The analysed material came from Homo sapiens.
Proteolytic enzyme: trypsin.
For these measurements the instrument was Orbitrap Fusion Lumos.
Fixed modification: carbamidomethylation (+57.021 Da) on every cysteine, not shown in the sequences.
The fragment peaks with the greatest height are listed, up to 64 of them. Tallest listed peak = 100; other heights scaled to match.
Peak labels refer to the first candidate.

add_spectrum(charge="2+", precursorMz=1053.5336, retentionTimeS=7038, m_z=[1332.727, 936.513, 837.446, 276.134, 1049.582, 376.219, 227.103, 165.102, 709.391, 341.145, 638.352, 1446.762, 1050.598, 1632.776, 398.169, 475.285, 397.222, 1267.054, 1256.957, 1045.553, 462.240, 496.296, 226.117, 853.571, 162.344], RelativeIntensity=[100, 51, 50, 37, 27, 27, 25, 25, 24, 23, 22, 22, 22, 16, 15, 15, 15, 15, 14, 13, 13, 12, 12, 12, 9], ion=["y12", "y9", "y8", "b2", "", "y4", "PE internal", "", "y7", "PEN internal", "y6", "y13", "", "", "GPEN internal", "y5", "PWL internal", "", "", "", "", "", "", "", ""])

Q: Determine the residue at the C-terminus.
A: Residue: lysine (K).

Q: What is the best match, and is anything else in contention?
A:
1) FQTGPENPWLVQAYVSAAK (99%)